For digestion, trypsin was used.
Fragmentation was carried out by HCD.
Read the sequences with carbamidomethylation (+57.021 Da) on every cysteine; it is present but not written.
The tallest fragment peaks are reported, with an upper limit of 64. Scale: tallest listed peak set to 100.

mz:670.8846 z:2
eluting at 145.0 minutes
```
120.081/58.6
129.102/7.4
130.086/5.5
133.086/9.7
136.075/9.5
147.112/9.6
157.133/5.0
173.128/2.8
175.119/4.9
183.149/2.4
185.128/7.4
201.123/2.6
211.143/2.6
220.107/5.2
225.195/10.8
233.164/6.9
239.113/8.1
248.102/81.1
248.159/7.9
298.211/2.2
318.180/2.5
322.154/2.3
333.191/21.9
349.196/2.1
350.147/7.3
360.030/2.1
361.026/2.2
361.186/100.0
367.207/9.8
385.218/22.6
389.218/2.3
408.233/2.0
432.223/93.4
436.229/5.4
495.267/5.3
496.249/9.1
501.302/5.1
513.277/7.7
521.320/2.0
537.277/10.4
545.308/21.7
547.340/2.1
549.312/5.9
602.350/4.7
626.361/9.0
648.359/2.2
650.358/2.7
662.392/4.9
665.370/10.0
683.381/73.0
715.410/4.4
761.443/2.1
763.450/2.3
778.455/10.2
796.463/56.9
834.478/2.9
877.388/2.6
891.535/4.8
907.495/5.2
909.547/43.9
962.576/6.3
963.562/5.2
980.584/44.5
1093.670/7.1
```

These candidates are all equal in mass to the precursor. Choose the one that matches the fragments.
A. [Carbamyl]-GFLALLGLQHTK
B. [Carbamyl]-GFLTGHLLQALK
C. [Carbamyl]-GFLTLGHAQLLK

Candidate A, [Carbamyl]-GFLALLGLQHTK. Ion types: b and y; matched: 16 for A, 6 for B and 6 for C.

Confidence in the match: firm
Annotation: 147.112 is y1 | 248.159 is y2 | 385.218 is y3 | 513.277 is y4 | 626.361 is y5 | 683.381 is y6 | 796.463 is y7 | 909.547 is y8 | 980.584 is y9 | 1093.670 is y10 | 547.340 is y10^2 | 248.102 is b2 | 361.186 is b3 | 432.223 is b4 | 545.308 is b5 | 715.410 is b7 | 129.102 is y1-H2O | 130.086 is y1-NH3 | 367.207 is y3-H2O | 495.267 is y4-H2O | 496.249 is y4-NH3 | 665.370 is y6-H2O | 778.455 is y7-H2O | 891.535 is y8-H2O | 962.576 is y9-H2O | 963.562 is y9-NH3 | 220.107 is a2 | 333.191 is a3 | 157.133 is internal-LA-CO | 185.128 is internal-LA | 239.113 is internal-HT | 298.211 is internal-LAL | 436.229 is internal-GLQH | 120.081 is imm. F